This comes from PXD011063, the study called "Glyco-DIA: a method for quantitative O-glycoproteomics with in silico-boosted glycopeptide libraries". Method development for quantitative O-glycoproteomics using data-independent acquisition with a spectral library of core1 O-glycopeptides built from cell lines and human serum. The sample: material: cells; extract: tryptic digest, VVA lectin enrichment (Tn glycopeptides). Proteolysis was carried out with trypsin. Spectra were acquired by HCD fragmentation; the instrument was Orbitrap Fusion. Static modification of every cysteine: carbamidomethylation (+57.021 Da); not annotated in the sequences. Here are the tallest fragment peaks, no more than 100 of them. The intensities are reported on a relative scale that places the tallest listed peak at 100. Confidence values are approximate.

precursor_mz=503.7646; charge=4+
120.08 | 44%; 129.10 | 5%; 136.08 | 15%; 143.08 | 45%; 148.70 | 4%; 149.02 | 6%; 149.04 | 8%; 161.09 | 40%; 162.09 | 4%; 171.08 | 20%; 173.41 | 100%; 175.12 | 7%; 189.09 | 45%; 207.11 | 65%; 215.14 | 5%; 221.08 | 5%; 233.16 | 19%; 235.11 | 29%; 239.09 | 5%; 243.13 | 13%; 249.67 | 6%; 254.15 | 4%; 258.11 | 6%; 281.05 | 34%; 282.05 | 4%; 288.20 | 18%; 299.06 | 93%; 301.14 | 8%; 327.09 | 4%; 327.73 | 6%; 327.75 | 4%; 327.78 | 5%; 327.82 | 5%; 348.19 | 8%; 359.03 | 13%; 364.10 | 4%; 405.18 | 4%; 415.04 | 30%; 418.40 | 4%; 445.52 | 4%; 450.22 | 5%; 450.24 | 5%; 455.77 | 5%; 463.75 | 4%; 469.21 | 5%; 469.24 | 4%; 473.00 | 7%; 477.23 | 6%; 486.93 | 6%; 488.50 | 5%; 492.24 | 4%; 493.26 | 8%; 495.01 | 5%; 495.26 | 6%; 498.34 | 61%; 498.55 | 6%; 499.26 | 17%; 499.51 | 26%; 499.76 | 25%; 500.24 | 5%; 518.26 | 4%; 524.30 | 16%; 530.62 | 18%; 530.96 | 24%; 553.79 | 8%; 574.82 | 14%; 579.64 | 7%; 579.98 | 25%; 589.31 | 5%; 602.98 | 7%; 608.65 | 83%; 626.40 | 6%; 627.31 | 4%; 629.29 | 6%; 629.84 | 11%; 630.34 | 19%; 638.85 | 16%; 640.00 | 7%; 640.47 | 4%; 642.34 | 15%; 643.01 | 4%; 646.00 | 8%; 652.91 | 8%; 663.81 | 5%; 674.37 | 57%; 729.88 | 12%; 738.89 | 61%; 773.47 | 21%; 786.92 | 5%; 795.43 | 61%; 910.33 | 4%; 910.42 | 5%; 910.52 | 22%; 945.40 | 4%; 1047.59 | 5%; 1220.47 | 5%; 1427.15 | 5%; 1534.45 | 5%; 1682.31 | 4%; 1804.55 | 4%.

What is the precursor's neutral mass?
From (m/z − 1.00728) × 4 we get 2011.029 Da.

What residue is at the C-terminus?
Arginine, written R.

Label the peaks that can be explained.
ion	m/z
y1	175.12
y2	288.20
y4	498.34
y4^2	249.67
y5	626.40
y6	773.47
y7	910.52
y7^2	455.77
y8	1047.59
y8^2	524.30
y9^2	574.82
y10^2	638.85
y11^2	674.37
y12^2	738.89
y13^2	795.43
y13^3	530.62
y14^3	579.64
y15^3	608.65
y16^3	642.34
b2	189.09
y10-H2O^2	629.84
y10-NH3^2	630.34
y12-H2O^2	729.88
y13-NH3^2	786.92
b2-H2O	171.08
b3-H2O	258.11
b4-H2O	405.18
b5-H2O	518.26
a2	161.09
prec-H2O^4	499.26
prec-NH3^4	499.51
internal SF-CO	207.11
internal LE-CO	215.14
internal SF	235.11
internal LE	243.13
internal SFL	348.19
internal SFLE	477.23
F immonium	120.08
prec-NH3^4 13C	499.76
y13^3 13C	530.96

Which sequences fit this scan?
STSFLEAQTHHFQPLLR, 99%

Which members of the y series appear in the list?
y1, y2, y4, y5, y6, y7, y8, y9, y10, y11, y12, y13, y14, y15 and y16.